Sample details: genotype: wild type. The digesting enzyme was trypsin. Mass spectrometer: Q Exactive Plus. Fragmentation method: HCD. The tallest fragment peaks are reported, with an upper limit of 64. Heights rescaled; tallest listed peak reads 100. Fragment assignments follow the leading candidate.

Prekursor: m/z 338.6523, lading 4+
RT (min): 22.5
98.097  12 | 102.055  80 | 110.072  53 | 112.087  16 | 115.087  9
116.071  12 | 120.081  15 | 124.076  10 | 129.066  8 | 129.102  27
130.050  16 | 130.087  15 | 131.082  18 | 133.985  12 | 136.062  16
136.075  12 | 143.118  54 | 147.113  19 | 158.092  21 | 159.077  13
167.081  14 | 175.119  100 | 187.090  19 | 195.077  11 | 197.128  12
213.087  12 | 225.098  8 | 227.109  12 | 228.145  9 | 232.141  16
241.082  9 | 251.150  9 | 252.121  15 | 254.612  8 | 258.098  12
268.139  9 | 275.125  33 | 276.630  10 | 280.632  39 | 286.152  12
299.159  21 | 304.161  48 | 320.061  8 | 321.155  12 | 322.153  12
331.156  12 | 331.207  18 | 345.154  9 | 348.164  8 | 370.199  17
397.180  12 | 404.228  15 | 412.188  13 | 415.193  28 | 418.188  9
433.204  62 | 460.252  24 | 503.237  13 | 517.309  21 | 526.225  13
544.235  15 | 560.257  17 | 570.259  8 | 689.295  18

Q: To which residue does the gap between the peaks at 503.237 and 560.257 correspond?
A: With a residue mass of 57.021, glycine (G) matches the gap of 57.020.

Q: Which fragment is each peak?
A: 175.119 [y(1)]; 102.055 [imm. E]; 433.204 [y(3)]; 110.072 [imm. H]; 304.161 [y(2)]; 280.632 [b(5)++]; 275.125 [b(2)]; 415.193 [y(3)-H2O]; 158.092 [y(1)-NH3]; 689.295 [b(6)]; 560.257 [b(5)]; 370.199 [b(3)-H2O]; 112.087 [imm. R-NH3]; 544.235 [y(4)-H2O]; 252.121 [b(4)++]; 503.237 [b(4)]; 286.152 [y(2)-H2O]; 251.150 [int. HL]; 345.154 [b(6)++]

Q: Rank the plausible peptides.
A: HHLDGETEEER, probability 99%

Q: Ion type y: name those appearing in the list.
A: y1, y2 and y3.

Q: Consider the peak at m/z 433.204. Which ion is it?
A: That's y(3) at m/z 433.204, in other words the last 3 residues (EER), charge 1+.

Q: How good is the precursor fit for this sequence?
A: Error +0.1 ppm vs. calculated m/z 338.6523.